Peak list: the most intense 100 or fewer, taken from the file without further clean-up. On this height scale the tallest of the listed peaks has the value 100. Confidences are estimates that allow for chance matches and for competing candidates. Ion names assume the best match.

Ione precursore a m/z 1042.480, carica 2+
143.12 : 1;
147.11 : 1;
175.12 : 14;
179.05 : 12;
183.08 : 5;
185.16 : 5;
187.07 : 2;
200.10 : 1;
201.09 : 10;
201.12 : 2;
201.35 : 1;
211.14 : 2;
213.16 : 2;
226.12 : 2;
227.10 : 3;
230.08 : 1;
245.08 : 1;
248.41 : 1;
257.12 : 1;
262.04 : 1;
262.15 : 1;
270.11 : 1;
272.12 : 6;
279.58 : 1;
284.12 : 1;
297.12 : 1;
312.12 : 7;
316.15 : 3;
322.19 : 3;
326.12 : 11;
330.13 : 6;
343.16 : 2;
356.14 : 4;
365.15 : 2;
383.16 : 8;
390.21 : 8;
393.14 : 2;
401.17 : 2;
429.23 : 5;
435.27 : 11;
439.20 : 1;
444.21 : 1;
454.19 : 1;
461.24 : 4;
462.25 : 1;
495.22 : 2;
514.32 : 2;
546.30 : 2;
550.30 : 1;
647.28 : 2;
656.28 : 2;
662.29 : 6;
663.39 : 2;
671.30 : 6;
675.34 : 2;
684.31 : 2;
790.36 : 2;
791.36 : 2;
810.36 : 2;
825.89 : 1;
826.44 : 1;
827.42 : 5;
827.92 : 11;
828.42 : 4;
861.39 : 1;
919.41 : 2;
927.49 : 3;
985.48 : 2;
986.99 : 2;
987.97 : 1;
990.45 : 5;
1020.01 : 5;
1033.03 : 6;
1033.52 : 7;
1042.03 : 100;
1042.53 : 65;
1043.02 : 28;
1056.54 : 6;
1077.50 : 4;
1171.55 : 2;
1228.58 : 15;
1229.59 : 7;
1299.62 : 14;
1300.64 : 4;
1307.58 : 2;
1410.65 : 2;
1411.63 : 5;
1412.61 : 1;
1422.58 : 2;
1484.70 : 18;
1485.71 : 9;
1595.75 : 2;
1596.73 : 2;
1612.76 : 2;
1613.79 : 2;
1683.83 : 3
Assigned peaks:
- y(1), 175.12
- y(2), 322.19
- y(3), 435.27
- y(4), 550.30
- y(5), 663.39
- y(6), 826.44
- y(7), 927.49
- y(8), 1056.54
- y(9), 1171.55
- y(10), 1228.58
- y(11), 1299.62
- y(13), 1484.70
- y(14), 1612.76
- b(2), 201.09
- b(3), 330.13
- b(4), 401.17
- y(12)-NH3, 1410.65
- y(14)-NH3, 1595.75
- b(2)-H2O, 183.08
- b(3)-H2O, 312.12
- b(4)-H2O, 383.16
- b(5)-H2O, 454.19
- int AQ, 200.10
- int AQG, 257.12
- int AEA, 272.12
- int AEAA, 343.16
- y(10)+i, 1229.59
- y(11)+i, 1300.64
- y(13)+i, 1485.71
Ranked matches:
  EAEAAQGQAGDETYLDIFR	99%
Modifications: none
Formula: C89H134N24O34
Theoretical neutral mass: 2082.9494 Da
Share of listed intensity explained: 30%
Bond coverage: 16 of 18
Source protein: Arf-GAP with coiled-coil, ANK repeat and PH domain-containing protein 1 (ACAP1, Q15027)
Location: 699-717
Order not fixed by the main ion series: E1-A2, G7-Q8

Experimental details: This one is from Homo sapiens. Digestion of the proteins employed trypsin. Fragmented by HCD.